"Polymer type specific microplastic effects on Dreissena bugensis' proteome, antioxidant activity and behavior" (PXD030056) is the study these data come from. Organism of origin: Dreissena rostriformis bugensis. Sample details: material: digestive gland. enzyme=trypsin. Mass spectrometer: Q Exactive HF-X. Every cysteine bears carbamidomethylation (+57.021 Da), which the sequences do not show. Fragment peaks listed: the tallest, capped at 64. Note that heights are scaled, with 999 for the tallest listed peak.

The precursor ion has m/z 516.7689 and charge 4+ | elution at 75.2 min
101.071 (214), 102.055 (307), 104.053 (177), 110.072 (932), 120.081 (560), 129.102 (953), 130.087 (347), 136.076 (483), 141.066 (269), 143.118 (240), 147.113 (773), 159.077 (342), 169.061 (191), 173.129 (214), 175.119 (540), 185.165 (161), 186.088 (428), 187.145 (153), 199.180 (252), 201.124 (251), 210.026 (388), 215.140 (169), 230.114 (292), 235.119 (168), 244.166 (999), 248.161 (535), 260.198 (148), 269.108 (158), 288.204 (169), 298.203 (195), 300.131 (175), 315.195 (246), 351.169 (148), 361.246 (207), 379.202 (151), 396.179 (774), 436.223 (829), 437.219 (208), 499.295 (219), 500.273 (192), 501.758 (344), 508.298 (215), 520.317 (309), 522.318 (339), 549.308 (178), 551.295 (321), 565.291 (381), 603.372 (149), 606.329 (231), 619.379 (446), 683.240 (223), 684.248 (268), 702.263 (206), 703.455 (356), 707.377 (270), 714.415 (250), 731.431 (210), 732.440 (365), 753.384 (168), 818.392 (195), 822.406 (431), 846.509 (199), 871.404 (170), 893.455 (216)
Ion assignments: 147.11 = y1, 248.16 = y2, 379.20 = y3, 436.22 = y4, 549.31 = y5, 606.33 = y6, 707.38 = y7, 822.41 = y8, 893.46 = b8, 565.29 = b10++, 129.10 = y1-H2O, 130.09 = y1-NH3, 169.06 = b2-H2O, 159.08 = a2, 104.05 = imm M, 110.07 = imm H
Proposed peptides:
1. ADKDNHVLHVIDTGIGMTK, 99%
PTMs: none
Molecular formula: C88H146N26O29S
Monoisotopic mass: 2063.0470 Da
Error: -0.2 ppm
Matched intensity: 34%
Bond coverage: 10 of 18
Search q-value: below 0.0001
Protein: Histidine kinase/HSP90-like ATPase domain-containing protein (DPMN_005153, A0A9D4MS56)
Position in protein: 138-156